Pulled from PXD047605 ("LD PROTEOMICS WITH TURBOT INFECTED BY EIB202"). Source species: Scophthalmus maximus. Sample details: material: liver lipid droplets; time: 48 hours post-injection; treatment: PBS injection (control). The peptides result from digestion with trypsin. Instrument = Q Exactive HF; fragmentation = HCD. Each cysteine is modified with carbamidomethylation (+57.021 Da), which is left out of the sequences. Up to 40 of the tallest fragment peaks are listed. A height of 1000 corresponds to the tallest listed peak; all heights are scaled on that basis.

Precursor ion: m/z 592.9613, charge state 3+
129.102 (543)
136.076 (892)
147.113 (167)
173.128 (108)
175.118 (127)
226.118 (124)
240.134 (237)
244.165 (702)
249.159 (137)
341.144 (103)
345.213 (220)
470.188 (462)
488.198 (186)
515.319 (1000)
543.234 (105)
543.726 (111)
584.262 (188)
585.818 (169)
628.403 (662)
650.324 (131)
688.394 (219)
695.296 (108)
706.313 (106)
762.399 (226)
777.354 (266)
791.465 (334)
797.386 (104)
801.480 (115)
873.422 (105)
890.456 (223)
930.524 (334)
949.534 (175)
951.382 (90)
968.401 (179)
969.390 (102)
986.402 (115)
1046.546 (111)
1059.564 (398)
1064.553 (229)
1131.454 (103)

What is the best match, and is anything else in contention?
EKDDPQN(deam)GTYIGLTPK
Estimated probability: 0.99

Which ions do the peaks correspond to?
[(129.10, "y1-H2O+"), (136.08, "immonium Y"), (147.11, "y1+"), (226.12, "internal PQ"), (240.13, "b2-H2O+"), (244.17, "y2+"), (249.16, "y5-H2O++"), (341.14, "internal DPQ"), (345.21, "y3+"), (470.19, "b4-H2O+"), (488.20, "b4+"), (515.32, "y5+"), (628.40, "y6+"), (695.30, "b6-H2O+"), (791.47, "y7+"), (949.53, "y9+"), (968.40, "b9-H2O+"), (986.40, "b9+"), (1046.55, "y10-H2O+"), (1064.55, "y10+"), (1131.45, "b10-H2O+")]

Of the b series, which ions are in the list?
b4 and b9.

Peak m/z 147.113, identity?
The ion y1+ gives the peak at m/z 147.113; it corresponds to the last residue (K), charge 1+.